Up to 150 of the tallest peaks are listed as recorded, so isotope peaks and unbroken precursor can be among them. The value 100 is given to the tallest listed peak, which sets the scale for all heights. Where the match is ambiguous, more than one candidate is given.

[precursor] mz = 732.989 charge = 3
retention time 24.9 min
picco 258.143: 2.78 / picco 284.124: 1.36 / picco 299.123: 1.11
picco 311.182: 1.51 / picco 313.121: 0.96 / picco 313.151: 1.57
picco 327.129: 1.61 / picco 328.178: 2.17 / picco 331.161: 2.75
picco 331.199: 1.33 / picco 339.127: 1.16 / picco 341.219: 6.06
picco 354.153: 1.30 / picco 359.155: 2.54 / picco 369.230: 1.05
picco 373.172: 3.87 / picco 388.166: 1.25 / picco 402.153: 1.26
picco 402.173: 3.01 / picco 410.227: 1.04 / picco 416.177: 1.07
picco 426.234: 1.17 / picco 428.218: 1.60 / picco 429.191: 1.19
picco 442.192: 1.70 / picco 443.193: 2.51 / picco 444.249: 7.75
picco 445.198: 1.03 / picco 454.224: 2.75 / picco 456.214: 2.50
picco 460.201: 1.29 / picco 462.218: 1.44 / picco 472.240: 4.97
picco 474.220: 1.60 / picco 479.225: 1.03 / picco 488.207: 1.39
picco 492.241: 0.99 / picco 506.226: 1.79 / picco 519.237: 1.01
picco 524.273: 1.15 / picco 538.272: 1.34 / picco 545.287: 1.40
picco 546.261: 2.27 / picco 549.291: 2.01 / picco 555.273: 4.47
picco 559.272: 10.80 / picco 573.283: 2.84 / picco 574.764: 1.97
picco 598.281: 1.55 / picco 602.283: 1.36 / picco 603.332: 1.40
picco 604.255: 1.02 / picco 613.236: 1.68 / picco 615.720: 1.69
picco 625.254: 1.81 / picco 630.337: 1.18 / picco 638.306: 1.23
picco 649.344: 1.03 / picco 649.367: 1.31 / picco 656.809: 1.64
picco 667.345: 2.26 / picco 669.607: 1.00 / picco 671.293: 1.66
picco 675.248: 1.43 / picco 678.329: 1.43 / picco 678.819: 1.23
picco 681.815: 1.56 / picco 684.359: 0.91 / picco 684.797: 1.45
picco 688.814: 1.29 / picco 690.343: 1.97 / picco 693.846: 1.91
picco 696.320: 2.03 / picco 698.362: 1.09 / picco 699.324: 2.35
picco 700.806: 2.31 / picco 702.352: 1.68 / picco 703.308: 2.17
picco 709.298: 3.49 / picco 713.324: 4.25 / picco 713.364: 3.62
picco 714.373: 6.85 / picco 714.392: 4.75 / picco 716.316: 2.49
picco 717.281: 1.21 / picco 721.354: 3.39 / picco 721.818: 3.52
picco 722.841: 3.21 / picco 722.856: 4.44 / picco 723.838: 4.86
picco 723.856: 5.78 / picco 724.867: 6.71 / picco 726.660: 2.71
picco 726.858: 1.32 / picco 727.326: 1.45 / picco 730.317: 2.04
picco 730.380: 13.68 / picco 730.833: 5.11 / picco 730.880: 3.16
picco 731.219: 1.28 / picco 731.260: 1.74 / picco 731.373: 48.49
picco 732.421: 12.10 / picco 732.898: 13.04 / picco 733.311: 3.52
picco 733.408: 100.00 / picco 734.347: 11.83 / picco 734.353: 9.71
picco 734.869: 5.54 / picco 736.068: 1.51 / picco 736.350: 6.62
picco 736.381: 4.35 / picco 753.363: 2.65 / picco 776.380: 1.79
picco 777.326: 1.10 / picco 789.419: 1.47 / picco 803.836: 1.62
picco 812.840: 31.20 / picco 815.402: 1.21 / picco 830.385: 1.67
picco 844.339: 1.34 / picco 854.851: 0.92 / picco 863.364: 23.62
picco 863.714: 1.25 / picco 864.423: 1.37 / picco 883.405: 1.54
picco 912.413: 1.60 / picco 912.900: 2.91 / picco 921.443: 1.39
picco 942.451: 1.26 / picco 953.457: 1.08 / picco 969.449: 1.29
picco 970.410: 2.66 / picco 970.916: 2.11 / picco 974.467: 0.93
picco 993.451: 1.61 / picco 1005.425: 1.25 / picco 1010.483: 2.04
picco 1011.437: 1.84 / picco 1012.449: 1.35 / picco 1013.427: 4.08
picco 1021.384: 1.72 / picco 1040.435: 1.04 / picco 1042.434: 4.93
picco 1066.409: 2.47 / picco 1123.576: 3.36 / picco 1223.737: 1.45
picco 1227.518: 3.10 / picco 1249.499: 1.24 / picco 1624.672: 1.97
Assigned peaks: y4 at 462.22, y5 +P at 559.27, y6 +H at 696.32, y7 +G at 753.36, y9 +EE at 1011.44, y9^2+ at 506.23, y11 +SE at 1227.52, y15 at 1624.67, y15^2+ at 812.84, y16^2+ +T at 863.36, y17^2+ +V at 912.90, y18^2+ +D at 970.41, y20^2+ +GS at 1042.43, b3 +LGS at 258.14, b4 +D at 373.17, b5 +V at 472.24, b6 +T at 573.28, y4-NH3 at 445.20, y6-H2O at 678.33, y15-H2O^2+ at 803.84, y16-NH3^2+ at 854.85, y19-NH3^2+ at 1005.43, b5-H2O at 454.22, b6-H2O at 555.27, b11-NH3 at 1040.44, a5 at 444.25, parent-NH3^3+ at 727.33, PDA internal at 284.12, PDN internal at 327.13, GSDV internal at 359.16, y18^2+ M+1 at 970.92, y9 M+1 at 1012.45
Ranked matches:
  LGSDVTPDNASEEEGHPDAEK 0.99
PTMs: none
Molecular formula: C89H137N25O40
Monoisotopic mass: 2195.9455 Da
Matched intensity: 24%
Bond coverage: 11 of 20
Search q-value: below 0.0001
Neutral mass: 2195.945 Da

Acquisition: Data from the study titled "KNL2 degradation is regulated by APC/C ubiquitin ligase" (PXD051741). Organism: Arabidopsis thaliana. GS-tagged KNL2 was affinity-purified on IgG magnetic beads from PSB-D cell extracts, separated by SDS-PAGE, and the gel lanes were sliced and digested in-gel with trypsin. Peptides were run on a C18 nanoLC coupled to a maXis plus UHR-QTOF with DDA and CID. Sample conditions: extract: IgG bead affinity purification, in-gel tryptic digest. The digest was prepared with trypsin. The experiment used maXis as its mass spectrometer.